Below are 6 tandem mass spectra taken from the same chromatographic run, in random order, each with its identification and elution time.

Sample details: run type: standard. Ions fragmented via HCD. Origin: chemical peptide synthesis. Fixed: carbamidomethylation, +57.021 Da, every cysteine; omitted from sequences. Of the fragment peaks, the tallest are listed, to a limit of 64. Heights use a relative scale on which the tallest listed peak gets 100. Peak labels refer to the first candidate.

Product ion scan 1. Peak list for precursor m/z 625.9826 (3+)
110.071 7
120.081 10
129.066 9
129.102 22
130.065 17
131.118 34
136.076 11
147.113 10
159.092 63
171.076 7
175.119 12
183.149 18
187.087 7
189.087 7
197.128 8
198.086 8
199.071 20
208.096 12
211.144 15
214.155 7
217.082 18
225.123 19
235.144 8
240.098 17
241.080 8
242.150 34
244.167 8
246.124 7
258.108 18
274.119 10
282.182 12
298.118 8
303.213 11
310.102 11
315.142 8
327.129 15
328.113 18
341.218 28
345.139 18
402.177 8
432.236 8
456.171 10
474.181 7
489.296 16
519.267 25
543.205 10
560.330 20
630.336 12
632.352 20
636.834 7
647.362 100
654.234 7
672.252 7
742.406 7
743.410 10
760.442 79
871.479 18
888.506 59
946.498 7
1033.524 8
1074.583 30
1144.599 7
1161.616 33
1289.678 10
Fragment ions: y1 +K (147.11); y2 +R (303.21); y3 +W (489.30); y4 +A (560.33); y5 +S (647.36); y6 +I (760.44); y7 +Q (888.51); y8 +W (1074.58); y9 +S (1161.62); y10 +Q (1289.68); b2 +IQ (242.15); y1-H2O (129.10); y5-NH3 (630.34); y7-NH3 (871.48); y9-NH3 (1144.60); y10-NH3++ (636.83); b2-NH3 (225.12); a2 (214.16); int ES-CO (189.09); int ES-H2O (199.07); int ES (217.08); int QE-H2O (240.10); int SW-CO (246.12); int QE (258.11); int SW (274.12); int QES-H2O (327.13); int QES (345.14); int QSW (402.18); int QESE (474.18); immonium W (159.09)
Ranking:
1. IQESEQSWQISAWRK | 99%
Elution time: 34.0 minutes

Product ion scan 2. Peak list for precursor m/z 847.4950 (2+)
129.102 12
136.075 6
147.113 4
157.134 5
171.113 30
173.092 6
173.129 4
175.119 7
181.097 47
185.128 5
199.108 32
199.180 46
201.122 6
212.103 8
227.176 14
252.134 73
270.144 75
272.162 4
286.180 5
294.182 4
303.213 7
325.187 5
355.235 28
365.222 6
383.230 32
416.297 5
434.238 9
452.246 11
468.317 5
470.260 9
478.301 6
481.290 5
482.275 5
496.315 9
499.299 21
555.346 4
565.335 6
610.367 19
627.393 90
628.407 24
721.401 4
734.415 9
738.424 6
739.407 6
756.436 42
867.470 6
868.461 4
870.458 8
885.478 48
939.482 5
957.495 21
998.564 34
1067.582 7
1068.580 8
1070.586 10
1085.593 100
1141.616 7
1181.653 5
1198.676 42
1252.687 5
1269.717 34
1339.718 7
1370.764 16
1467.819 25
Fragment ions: y1 +K (147.11); y2 +R (303.21); y3 +I (416.30); y5 +PN (627.39); y6 +E (756.44); y7 +E (885.48); y8 +L (998.56); y9 +S (1085.59); y10 +L (1198.68); y11 +A (1269.72); y12 +T (1370.76); y13 +P (1467.82); y13++ (734.42); b2 +LL (227.18); b5 +PTA (496.32); y1-H2O (129.10); y5-NH3 (610.37); y6-H2O (738.42); y6-NH3 (739.41); y7-H2O (867.47); y7-NH3 (868.46); y7-H2O++ (434.24); y10-NH3 (1181.65); y11-NH3 (1252.69); b5-H2O (478.30); a2 (199.18); a5 (468.32); int AL-CO (157.13); int PT-CO (171.11); int TA (173.09); int LS-CO (173.13); int PT-H2O (181.10); int AL (185.13); int PT (199.11); int LS (201.12); int PN (212.10); int PTA-H2O (252.13); int PTA (270.14); int ALS (272.16); int PNI (325.19); int LPTA (383.23); int PTALS (470.26); int PNIR (481.29)
Ranking:
1. LLPTALSLEEPNIRK | 99%
Elution time: 40.3 minutes

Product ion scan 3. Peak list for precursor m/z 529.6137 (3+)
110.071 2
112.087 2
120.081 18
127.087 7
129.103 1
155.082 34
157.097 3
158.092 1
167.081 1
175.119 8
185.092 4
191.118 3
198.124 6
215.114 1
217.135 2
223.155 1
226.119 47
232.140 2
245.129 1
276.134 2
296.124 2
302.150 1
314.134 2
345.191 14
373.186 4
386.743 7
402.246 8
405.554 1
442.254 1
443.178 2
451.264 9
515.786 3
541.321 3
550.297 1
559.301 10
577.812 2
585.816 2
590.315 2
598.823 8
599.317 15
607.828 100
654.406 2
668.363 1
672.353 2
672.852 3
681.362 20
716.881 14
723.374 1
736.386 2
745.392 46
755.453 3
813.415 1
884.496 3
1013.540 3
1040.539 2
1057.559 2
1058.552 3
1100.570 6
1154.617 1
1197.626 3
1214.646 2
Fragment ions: y1 +R (175.12); y2 +G (232.14); y4 +GL (402.25); y7++ +TLR (386.74); y8++ +E (451.26); y9++ +E (515.79); y10++ +S (559.30); y11 +P (1214.65); y11++ (607.83); y12++ +F (681.36); y13++ +A (716.88); y14++ +G (745.39); b2 +PG (155.08); b3 +A (226.12); b4 +F (373.19); y1-NH3 (158.09); y2-NH3 (215.11); y5-NH3 (541.32); y6-NH3 (654.41); y7-NH3 (755.45); y8-NH3 (884.50); y8-H2O++ (442.25); y9-NH3 (1013.54); y10-NH3 (1100.57); y10-H2O++ (550.30); y11-NH3 (1197.63); y11-H2O++ (598.82); y11-NH3++ (599.32); y12-H2O++ (672.35); y12-NH3++ (672.85); y14-H2O++ (736.39); a2 (127.09); a3 (198.12); a4 (345.19); int PS-CO (157.10); int PS-H2O (167.08); int PS (185.09); int FP-CO (217.14); int FP (245.13); int GAF (276.13); int PSE-H2O (296.12); int PSE (314.13); int PSEE (443.18); immonium R-NH3 (112.09); immonium F (120.08)
Ranking:
1. PGAFPSEETLRGLGR | 99%
Elution time: 35.3 minutes

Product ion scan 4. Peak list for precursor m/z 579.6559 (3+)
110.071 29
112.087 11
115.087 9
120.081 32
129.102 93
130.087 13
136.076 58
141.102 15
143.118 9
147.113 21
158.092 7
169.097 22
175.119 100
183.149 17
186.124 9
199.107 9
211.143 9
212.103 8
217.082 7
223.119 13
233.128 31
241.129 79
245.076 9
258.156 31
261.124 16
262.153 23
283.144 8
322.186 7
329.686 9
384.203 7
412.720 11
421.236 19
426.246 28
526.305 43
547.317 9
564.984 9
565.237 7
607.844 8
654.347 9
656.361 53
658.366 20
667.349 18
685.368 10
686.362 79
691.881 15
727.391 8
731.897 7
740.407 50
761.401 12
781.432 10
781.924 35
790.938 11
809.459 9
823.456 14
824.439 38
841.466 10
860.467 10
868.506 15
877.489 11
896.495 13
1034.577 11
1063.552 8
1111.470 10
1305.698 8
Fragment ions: y1 +R (175.12); y7 (841.47); y7++ (421.24); y9++ +PL (526.31); y11++ +PY (656.36); y12++ +A (691.88); y13++ +P (740.41); b2 +TR (258.16); b4 +PA (426.25); b5++ +P (262.15); b6 +Y (686.36); b8 +PL (896.50); b14++ (781.92); y1-NH3 (158.09); y6-NH3 (727.39); y7-H2O (823.46); y7-NH3 (824.44); y7-NH3++ (412.72); y9-NH3 (1034.58); y13-NH3++ (731.90); y14-H2O++ (809.46); b2-NH3 (241.13); a6 (658.37); a8 (868.51); int PA-CO (141.10); int PA (169.10); int PL-CO (183.15); int PL (211.14); int PN (212.10); int PY-CO (233.13); int PY (261.12); int PNIRAD (667.35); immonium R-NH3 (112.09); immonium Y (136.08)
Ranking:
1. TRPAPYPLPNIRADR | 99%
Elution time: 29.6 minutes

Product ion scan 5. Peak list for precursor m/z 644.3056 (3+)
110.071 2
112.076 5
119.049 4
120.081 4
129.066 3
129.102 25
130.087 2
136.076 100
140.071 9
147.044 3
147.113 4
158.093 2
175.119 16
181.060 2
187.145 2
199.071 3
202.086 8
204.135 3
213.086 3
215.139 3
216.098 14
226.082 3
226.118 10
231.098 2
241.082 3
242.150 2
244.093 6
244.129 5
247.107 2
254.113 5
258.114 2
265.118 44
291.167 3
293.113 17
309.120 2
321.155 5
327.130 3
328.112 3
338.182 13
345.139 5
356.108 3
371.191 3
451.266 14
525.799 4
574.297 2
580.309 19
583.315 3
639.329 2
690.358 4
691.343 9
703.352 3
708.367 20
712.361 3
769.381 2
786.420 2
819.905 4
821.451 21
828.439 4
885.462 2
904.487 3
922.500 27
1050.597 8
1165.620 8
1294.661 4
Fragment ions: y1 +R (175.12); y2 +Y (338.18); y3 +I (451.27); y4 +E (580.31); y5 +Q (708.37); y6 +L (821.45); y7 +T (922.50); y8 +K (1050.60); y8++ (525.80); y9 +D (1165.62); y9++ (583.32); y10 +E (1294.66); y11++ +E (712.36); y12++ +N (769.38); y13++ +T (819.91); b2 +YE (293.11); y1-NH3 (158.09); y2-NH3 (321.16); y5-H2O (690.36); y5-NH3 (691.34); y7-H2O (904.49); y11-H2O++ (703.35); a2 (265.12); int TL-CO (187.15); int ET-H2O (213.09); int TL (215.14); int TN (216.10); int NE-H2O (226.08); int ET (231.10); int LQ (242.15); int NE (244.09); int DK (244.13); int ETN-H2O (327.13); int ETN (345.14); int LQE (371.19); immonium Y (136.08)
Ranking:
1. YETNEEDKTLQEIYR | 99%
Elution time: 33.3 minutes

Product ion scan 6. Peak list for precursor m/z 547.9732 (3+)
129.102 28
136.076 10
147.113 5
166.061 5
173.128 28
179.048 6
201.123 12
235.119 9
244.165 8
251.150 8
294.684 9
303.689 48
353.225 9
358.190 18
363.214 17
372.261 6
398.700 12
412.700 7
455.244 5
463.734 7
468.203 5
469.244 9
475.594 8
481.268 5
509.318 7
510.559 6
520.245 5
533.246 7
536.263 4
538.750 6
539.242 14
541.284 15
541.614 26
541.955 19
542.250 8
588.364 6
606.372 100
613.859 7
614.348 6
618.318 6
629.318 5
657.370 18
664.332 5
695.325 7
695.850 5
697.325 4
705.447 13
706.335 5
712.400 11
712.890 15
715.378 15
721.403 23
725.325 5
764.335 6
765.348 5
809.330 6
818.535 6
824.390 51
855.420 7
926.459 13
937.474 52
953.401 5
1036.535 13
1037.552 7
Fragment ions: y1 +K (147.11); y2 +P (244.17); y3 +K (372.26); y4 +H (509.32); y5 +P (606.37); y5++ (303.69); y6 +V (705.45); y6++ (353.23); y7 +I (818.54); y11++ (613.86); y12++ +S (657.37); y13++ +Q (721.40); y13+++ (481.27); b2 +SL (201.12); b7 (725.33); b8 +V (824.39); b8++ (412.70); b9 +I (937.47); b9++ (469.24); b10 +V (1036.54); y1-H2O (129.10); y13-H2O++ (712.40); y13-NH3++ (712.89); a2 (173.13); a7 (697.33); int PH (235.12); int PHK (363.21)
Ranking:
1. SLQSHDGVIVPHKPK | 99%
Elution time: 17.8 minutes